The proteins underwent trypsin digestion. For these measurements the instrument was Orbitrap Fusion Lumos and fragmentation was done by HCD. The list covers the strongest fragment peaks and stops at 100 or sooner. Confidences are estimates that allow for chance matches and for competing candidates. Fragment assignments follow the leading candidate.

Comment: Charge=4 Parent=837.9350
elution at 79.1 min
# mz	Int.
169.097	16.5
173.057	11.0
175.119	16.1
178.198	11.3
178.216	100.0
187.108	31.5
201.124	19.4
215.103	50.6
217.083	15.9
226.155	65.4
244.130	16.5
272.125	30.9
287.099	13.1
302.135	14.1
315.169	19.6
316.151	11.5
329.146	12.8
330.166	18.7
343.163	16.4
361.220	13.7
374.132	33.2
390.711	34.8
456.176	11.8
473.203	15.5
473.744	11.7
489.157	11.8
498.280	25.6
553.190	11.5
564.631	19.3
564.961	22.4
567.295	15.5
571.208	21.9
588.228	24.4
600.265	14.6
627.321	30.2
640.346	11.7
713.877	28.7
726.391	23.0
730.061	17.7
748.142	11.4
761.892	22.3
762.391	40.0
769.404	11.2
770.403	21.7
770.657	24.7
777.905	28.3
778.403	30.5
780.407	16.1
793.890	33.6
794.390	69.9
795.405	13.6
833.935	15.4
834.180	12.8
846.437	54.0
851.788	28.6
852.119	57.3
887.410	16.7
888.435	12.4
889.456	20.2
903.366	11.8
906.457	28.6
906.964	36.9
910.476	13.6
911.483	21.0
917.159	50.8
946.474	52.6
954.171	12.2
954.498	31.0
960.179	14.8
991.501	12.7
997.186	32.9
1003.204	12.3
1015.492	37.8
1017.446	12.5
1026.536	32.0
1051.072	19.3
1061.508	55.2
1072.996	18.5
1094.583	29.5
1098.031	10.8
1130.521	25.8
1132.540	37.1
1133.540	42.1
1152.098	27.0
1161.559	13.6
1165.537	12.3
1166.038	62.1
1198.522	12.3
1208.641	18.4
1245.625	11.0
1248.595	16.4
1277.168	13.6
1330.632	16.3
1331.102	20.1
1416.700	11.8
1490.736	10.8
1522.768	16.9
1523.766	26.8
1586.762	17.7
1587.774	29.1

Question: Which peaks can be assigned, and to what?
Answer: 175.119 (y1 +R) | 780.407 (y6) | 390.711 (y6^2+) | 640.346 (y11^2+) | 713.877 (y12^2+ +F) | 777.905 (y13^2+ +Q) | 846.437 (y14^2+ +H) | 564.631 (y14^3+) | 910.476 (y15^2+ +K) | 1051.072 (y18^2+ +PAI) | 1094.583 (y19^2+ +S) | 730.061 (y19^3+) | 1152.098 (y20^2+ +D) | 1208.641 (y21^2+ +L) | 1277.168 (y22^2+ +H) | 851.788 (y22^3+) | 917.159 (y24^3+ +PV) | 960.179 (y25^3+ +E) | 1026.536 (y27^3+ +AQ) | 173.057 (b2 +N[Deamidated]G) | 272.125 (b3 +V) | 343.163 (b4 +A) | 600.265 (b6 +QE) | 1161.559 (b11) | 1248.595 (b12 +S) | 1416.700 (b14 +PA) | 762.391 (y6-H2O) | 769.404 (y13-NH3^2+) | 889.456 (b17-NH3^2+) | 244.130 (a3) | 315.169 (a4) | 316.151 (LDS internal) | 329.146 (AQE internal) | 564.961 (y14^3+ M+1) | 778.403 (y13^2+ M+1) | 852.119 (y22^3+ M+1)

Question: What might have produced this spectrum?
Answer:
  N[Deamidated]GVAQEPVHLDSPAIKHQFLLTGDTQGRYR, 0.95

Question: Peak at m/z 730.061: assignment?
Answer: The annotation at m/z 730.061 is y19^3+, which stands for the last 19 residues (SPAIKHQFLLTGDTQGRYR), charge 3+.